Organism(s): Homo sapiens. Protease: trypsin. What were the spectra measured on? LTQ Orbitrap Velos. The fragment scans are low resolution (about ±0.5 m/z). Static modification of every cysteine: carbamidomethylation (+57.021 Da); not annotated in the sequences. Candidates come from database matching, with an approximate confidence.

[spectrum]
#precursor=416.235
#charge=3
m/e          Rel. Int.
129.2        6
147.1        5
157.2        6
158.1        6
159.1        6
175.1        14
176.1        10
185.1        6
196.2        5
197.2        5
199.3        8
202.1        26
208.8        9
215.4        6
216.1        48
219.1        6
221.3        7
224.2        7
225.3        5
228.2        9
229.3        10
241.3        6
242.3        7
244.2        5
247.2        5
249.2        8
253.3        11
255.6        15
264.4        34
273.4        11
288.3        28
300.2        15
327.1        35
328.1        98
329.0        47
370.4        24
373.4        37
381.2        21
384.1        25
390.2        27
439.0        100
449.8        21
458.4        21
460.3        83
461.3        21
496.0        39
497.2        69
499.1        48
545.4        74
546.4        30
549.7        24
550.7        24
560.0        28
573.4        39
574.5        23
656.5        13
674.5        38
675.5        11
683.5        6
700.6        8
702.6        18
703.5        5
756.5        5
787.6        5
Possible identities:
- (+27.99)-RFQLEELRK	likely, 80%
- none of these	unlikely, 20%
Neutral mass: 1245.683 Da
Fragment ions:
y1-H2O	129.2
y1	147.1
a1	157.2
b1	185.1
y3^2+	208.8
y4^2+	273.4
y7^2+	458.4
b3	460.3
b3 M+1	461.3
y4	545.4
y4 M+1	546.4
b8^2+	550.7
b4	573.4
y5	674.5
y5 M+1	675.5
b5	702.6
b5 M+1	703.5
y6	787.6